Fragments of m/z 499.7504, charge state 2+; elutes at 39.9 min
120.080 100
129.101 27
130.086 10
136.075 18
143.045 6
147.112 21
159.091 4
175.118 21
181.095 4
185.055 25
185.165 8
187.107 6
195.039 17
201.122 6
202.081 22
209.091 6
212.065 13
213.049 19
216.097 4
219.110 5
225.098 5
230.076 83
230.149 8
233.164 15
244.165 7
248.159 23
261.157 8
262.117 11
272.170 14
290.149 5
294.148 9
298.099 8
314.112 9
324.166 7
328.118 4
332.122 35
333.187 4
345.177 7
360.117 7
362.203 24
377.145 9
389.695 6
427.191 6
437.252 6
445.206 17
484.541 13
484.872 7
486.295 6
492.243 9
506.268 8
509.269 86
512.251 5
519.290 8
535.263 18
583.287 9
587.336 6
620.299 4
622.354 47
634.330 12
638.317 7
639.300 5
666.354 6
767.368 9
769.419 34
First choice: DNFLFNTK
Conf.: 0.99
Alternative assignments: nothing close
Monoisotopic mass: 997.4869 Da
Precursor error: -0.6 ppm
Taxon: Caenorhabditis elegans
Measured neutral mass: 997.486 Da
Stretches of unproven order: D1-N2
Fragment matches: 120.080 immonium F | 129.101 y1-18 | 130.086 y1-17 | 147.112 y1 | 202.081 a2 | 212.065 b2-18 | 213.049 b2-17 | 216.097 internal NT | 230.076 b2 | 230.149 y2-18 | 233.164 internal FL-28 | 248.159 y2 | 261.157 internal FL | 262.117 internal NF | 345.177 y3-17 | 360.117 b3-17 | 362.203 y3 | 377.145 b3 | 492.243 y4-17 | 509.269 y4 | 622.354 y5 | 769.419 y6

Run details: Taxonomy: Caenorhabditis elegans. The peptides come from proteins digested with trypsin. How were the spectra acquired? On Orbitrap Exploris 480, using HCD.